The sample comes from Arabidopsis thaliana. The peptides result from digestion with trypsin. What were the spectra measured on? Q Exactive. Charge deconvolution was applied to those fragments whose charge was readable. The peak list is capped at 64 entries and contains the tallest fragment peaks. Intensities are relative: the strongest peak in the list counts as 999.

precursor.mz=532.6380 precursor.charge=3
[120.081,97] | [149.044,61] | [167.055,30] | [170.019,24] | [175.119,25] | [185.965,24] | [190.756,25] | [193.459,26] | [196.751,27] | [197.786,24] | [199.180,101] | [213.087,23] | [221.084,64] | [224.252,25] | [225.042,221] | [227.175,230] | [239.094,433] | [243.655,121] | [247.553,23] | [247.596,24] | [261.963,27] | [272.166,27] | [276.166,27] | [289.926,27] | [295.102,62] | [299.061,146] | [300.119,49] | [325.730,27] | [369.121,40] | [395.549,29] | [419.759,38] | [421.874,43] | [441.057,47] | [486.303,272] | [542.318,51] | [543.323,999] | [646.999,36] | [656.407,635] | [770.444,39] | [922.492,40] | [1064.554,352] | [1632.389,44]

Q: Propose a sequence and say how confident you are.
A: ILVTDPDSVLGPLTR
Estimated confidence: almost certain

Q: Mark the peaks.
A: 543.323 -> y5, 656.407 -> y6, 486.303 -> y4, 227.175 -> b2, 243.655 -> y4^2, 199.180 -> a2, 542.318 -> b5, 300.119 -> int(PDS), 922.492 -> b9-H2O, 272.166 -> y5^2, 276.166 -> y2, 175.119 -> y1, 213.087 -> int(DP)

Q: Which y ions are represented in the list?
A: y1, y2, y4, y5 and y6.

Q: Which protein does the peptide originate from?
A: Eukaryotic translation initiation factor 2 subunit alpha homolog (At2g40290, Q9SIZ2), residues 151 to 165 (not unique: other genes encoding it, 1).